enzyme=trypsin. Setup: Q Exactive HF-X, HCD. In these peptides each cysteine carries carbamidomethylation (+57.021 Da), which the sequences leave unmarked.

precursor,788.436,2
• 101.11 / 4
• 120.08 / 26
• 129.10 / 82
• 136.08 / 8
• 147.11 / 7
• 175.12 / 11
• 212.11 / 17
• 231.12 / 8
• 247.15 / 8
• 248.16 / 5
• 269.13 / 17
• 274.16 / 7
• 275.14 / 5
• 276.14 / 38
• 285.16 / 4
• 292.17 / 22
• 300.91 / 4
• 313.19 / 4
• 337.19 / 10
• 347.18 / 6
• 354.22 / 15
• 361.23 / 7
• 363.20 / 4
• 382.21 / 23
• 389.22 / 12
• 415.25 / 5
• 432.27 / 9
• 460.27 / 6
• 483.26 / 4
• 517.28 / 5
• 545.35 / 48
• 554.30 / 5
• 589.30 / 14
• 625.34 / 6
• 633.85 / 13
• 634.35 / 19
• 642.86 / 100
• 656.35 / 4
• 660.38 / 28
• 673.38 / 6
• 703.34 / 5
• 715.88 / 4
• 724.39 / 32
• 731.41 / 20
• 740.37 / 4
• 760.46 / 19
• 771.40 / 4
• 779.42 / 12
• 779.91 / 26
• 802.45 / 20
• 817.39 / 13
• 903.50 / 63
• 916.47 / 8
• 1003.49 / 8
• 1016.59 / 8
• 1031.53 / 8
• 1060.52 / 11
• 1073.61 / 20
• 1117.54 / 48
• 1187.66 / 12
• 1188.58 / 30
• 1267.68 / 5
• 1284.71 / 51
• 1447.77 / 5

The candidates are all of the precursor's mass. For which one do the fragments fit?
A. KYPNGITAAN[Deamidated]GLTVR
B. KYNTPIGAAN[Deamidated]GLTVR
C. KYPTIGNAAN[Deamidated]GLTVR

A - KYPNGITAAN[Deamidated]GLTVR. Matched b and y fragment ions: 17 for A, 11 for B and 14 for C.

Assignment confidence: near certain
Peak annotations: 101.11 = a1, 136.08 = imm. Y, 175.12 = y1, 212.11 = int PN, 269.13 = int PNG, 274.16 = b2-H2O, 275.14 = b2-NH3, 285.16 = int NGI, 292.17 = b2, 361.23 = a3, 382.21 = int PNGI, 389.22 = b3, 483.26 = int PNGIT, 545.35 = y5, 554.30 = int PNGITA, 633.85 = y13-H2O 2+, 634.35 = y13-H2O 2+ 13C, 642.86 = y13 2+, 656.35 = b6-NH3, 660.38 = y6, 673.38 = b6, 715.88 = y14-NH3 2+, 724.39 = y14 2+, 731.41 = y7, 802.45 = y8, 903.50 = y9, 1016.59 = y10, 1031.53 = b10, 1073.61 = y11, 1187.66 = y12, 1267.68 = y13-NH3, 1284.71 = y13, 1447.77 = y14